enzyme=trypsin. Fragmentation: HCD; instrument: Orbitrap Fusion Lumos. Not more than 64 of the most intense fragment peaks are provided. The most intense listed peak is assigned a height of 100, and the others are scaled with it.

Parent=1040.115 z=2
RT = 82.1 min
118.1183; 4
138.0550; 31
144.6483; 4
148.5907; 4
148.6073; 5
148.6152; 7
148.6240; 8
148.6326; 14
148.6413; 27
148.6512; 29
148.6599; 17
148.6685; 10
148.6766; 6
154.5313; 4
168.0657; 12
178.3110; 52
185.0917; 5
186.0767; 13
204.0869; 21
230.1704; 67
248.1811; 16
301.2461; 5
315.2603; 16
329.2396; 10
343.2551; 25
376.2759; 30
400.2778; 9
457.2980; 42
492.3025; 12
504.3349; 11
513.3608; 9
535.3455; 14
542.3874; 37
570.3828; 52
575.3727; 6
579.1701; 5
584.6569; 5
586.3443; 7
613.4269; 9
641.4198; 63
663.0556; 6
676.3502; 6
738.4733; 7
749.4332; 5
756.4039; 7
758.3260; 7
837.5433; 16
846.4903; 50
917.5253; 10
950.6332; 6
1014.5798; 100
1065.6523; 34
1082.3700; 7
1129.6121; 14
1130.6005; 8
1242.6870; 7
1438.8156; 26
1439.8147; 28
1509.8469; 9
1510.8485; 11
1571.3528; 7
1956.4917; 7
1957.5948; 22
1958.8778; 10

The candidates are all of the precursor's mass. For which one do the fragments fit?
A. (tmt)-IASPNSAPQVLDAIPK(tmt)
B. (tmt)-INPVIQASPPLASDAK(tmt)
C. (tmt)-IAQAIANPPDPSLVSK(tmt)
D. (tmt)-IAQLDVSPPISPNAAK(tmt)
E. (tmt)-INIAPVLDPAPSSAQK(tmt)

Result: E, (tmt)-INIAPVLDPAPSSAQK(tmt). Matched fragment ions of the b and y series: 2 for A, 3 for B, 2 for C, 2 for D and 19 for E.

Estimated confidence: 99%
Assigned peaks: 376.2759 = y1, 504.3349 = y2, 575.3727 = y3, 749.4332 = y5, 846.4903 = y6, 917.5253 = y7, 1014.5798 = y8, 1129.6121 = y9, 1242.6870 = y10, 1438.8156 = y12, 1509.8469 = y13, 343.2551 = b1, 457.2980 = b2, 570.3828 = b3, 641.4198 = b4, 738.4733 = b5, 837.5433 = b6, 950.6332 = b7, 1065.6523 = b8, 315.2603 = a1, 542.3874 = a3, 613.4269 = a4, 185.0917 = internal PS, 230.1704 = whole tag, 1439.8147 = y12 M+1, 1510.8485 = y13 M+1